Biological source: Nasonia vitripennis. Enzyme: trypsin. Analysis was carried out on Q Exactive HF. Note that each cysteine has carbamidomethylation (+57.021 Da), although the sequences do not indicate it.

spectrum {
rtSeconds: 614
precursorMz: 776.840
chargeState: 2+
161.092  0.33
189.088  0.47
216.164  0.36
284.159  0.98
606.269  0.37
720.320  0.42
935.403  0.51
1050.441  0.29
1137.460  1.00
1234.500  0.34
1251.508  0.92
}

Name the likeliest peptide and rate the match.
STLNSDSQNSNEEK (confidence 99%)

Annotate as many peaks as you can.
a2 = 161.092 | b2 = 189.088 | b3-H2O = 284.159 | y5 = 606.269 | y6 = 720.320 | y8 = 935.403 | y9 = 1050.441 | y10 = 1137.460 | y11-NH3 = 1234.500 | y11 = 1251.508

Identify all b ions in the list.
b2.

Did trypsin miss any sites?
Missed sites: 0.

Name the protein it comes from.
Uncharacterized protein (A0A7M7TDL7), residues 310 to 323.

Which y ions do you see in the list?
y5, y6, y8, y9, y10 and y11.